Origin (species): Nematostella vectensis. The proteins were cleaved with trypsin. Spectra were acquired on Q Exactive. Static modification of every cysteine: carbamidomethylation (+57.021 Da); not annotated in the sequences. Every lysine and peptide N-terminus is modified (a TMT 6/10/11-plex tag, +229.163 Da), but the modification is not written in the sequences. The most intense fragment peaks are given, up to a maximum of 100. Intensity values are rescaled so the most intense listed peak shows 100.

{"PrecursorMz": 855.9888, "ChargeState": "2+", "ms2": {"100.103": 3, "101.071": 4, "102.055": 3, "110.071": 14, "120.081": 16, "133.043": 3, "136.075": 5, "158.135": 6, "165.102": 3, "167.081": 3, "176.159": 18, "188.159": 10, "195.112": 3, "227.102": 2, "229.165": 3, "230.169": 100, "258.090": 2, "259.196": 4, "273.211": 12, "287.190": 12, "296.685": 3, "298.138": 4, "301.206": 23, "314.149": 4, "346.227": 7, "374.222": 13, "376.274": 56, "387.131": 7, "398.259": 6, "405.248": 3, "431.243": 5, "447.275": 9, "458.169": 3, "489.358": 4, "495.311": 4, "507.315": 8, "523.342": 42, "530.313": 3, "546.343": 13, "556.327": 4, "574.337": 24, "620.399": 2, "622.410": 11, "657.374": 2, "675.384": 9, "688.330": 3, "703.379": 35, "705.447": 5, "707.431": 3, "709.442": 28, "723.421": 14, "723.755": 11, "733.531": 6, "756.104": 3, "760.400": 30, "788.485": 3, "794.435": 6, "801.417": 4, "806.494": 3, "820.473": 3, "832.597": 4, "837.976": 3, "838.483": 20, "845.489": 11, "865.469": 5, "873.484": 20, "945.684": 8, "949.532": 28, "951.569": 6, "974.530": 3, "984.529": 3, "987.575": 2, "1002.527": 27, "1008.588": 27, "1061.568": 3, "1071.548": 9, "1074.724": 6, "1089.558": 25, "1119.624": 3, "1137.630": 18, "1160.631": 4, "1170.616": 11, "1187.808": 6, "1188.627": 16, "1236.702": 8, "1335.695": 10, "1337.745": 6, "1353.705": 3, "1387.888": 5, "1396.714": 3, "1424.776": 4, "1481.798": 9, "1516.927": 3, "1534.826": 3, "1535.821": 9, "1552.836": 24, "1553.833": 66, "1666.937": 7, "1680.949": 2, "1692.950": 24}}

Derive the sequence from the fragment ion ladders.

At charge 2+, a precursor m/z of 855.9888 gives a neutral mass of 1709.963 Da.

y series | from C-terminus | start H2O + H+ (19.018):
y1 376.274: +357.256 = K(+229.16)
y2 523.342: +147.068 = F
y3 622.410: +99.068 = V
y4 709.442: +87.032 = S
y5 838.483: +129.041 = E
y6 951.569: +113.086 = L/I
y7 1008.588: +57.019 = G
y8 1137.630: +129.042 = E
y9 1236.702: +99.072 = V
y10 1337.745: +101.043 = T
y11 1424.776: +87.031 = S
Beyond the last y ion, up to the whole peptide (MH+): 286.19 = G with the terminal +229.16

b ions read from the N-terminal end; the starting point is a proton (1.007):
b1 287.190: +286.183 = G with the terminal +229.16
b2 374.222: +87.032 = S
b4 574.337: +200.115 = a gap consistent with L/I + S, or T + V
b5 703.379: +129.042 = E
b6 760.400: +57.021 = G
b7 873.484: +113.084 = L/I
b8 1002.527: +129.043 = E
b9 1089.558: +87.031 = S
b10 1188.627: +99.069 = V
b11 1335.695: +147.068 = F
From: last b ion; to: whole peptide (MH+ - H2O); difference: 357.26 = K(+229.16)

GSTVEGIESVFK, calculated mass 1709.961 Da, is the peptide that was matched. The ladders do not distinguish L from I.

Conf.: 99%
What each peak is:
230.169 whole tag
376.274 y1
523.342 y2
703.379 b5
760.400 b6
709.442 y4
1002.527 b8
1008.588 y7
1089.558 b9
574.337 b4
873.484 b7
838.483 y5
1137.630 y8
1188.627 b10
120.081 imm(F)
546.343 a4
374.222 b2
287.190 b1
845.489 a7
1170.616 b10-H2O
622.410 y3
1335.695 b11
1071.548 b9-H2O
675.384 a5
447.275 a3
1236.702 y9
346.227 a2
1337.745 y10
951.569 y6
1160.631 a10
556.327 b4-H2O
259.196 a1
1424.776 y11
1119.624 y8-H2O
102.055 imm(E)
820.473 y5-H2O
1061.568 a9
974.530 a8